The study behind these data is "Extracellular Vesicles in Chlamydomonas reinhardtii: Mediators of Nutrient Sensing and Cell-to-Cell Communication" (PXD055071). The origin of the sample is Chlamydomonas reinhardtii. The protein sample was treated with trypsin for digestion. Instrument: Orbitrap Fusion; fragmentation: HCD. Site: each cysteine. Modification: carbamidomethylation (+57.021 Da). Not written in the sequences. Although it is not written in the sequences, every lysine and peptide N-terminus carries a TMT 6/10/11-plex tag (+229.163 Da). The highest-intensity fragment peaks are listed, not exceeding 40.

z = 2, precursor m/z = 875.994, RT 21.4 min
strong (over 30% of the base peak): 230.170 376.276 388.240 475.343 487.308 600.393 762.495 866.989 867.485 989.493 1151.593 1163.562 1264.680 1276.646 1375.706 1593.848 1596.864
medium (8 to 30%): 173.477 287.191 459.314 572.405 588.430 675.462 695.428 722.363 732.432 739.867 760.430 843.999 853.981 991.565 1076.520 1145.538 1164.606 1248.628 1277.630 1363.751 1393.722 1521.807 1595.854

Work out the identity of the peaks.
376.276 [y(1)], 989.493 [b(7)], 867.485 [prec-NH3^2], 762.495 [y(5)], 230.170 [whole tag], 866.989 [prec-H2O^2], 487.308 [b(3)], 1151.593 [y(8)], 600.393 [b(4)], 1264.680 [y(9)], 1375.706 [b(11)], 388.240 [b(2)], 1276.646 [b(10)], 475.343 [y(2)], 1163.562 [b(9)], 991.565 [y(7)], 760.430 [b(5)], 459.314 [a(3)], 588.430 [y(3)], 675.462 [y(4)], 1076.520 [b(8)], 287.191 [b(1)], 1363.751 [y(10)], 1145.538 [b(9)-H2O], 732.432 [a(5)]

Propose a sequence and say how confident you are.
GTVLCNDSSLVK
Assignment confidence: 99%
Alternatives: nothing close

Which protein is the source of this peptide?
Sodium/potassium exporting P-type ATPase 1 (CHLRE_09g410050v5, A0A2K3DFK1), residues 468 to 479.

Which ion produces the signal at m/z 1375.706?
m/z 1375.706 corresponds to b(11), i.e. the first 11 residues (GTVLCNDSSLV), charge 1+.

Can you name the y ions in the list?
y1, y2, y3, y4, y5, y7, y8, y9 and y10.